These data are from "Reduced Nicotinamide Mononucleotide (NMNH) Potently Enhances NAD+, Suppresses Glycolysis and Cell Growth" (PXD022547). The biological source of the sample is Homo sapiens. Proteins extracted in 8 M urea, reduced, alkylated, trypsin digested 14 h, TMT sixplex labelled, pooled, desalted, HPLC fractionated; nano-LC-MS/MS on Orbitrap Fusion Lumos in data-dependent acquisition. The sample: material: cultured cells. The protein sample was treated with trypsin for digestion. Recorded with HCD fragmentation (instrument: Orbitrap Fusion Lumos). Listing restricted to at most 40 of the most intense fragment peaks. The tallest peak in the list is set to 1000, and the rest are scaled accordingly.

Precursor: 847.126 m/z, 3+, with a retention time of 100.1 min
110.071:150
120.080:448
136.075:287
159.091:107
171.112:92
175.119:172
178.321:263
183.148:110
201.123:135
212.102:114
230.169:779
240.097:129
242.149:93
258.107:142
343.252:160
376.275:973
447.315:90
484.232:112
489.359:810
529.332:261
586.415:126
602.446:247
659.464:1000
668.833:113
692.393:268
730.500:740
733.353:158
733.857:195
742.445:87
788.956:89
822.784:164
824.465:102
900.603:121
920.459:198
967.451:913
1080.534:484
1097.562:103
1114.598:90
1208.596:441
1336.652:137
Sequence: (+229.16)-LWYC(+57.02)DLQQESSGIAGILK(+229.16) (0.99)
Mods: a TMT 6/10/11-plex tag on the N-terminus, carbamidomethylation on C4 and a TMT 6/10/11-plex tag on K18; Monoisotopic mass: 2538.3558 Da; Cleavages seen: 13 of 17; Observed mass: 2538.356 Da; Residues the ladder does not order: C4-D5, E9-S11, G12-I13
Peaks accounted for:
659.464: y4
376.275: y1
967.451: b5
489.359: y2
230.169: tag ion
730.500: y5
1080.534: b6
1208.596: b7
136.075: imm(Y)
692.393: b3
529.332: b2
602.446: y3
343.252: b1
258.107: internal QE
1336.652: b8
240.097: internal QE-H2O
900.603: y7
159.091: imm(W)
242.149: internal LQ
171.112: internal GI